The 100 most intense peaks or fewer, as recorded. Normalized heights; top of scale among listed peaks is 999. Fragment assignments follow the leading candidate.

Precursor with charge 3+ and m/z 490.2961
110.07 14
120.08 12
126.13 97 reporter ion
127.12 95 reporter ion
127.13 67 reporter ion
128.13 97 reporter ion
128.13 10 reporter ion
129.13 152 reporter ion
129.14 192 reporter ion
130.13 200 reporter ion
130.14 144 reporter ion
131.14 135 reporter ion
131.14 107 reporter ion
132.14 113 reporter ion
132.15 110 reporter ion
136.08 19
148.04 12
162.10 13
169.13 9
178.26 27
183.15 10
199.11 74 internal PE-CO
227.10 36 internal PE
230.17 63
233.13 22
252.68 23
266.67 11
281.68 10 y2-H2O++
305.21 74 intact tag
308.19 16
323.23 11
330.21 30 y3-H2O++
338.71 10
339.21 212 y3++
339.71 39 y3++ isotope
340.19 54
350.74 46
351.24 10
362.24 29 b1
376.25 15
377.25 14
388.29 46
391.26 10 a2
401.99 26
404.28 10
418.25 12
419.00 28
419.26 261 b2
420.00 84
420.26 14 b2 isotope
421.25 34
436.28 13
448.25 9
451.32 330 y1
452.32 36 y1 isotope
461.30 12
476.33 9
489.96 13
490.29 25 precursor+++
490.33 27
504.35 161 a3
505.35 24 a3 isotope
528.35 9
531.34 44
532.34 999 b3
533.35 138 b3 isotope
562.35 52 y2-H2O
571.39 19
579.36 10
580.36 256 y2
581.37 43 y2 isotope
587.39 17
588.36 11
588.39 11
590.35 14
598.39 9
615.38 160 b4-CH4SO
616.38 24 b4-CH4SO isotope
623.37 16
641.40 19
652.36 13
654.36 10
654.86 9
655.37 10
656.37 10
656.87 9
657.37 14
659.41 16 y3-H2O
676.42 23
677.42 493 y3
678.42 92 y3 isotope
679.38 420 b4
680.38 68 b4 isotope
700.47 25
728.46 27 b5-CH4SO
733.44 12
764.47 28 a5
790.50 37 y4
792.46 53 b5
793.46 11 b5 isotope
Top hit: (+304.21)-GGIM(+15.99)LPEK(+304.21) - 0.99
PTMs: a TMTpro tag on the N-terminus, oxidation on M4 and a TMTpro tag on K8; Formula: C53[13C]14H115N11[15N]4O18S; Theoretical neutral mass: 1467.8616 Da; Matched intensity: 85%; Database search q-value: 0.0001; Measured neutral mass: 1467.866 Da

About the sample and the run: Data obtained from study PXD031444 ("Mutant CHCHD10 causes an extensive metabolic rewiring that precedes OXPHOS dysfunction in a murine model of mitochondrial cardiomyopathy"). Organism of origin: Mus musculus. Experimental condition: material: heart. Digestion protease: trypsin. MS2 spectra: HCD, acquired on Orbitrap Fusion Lumos.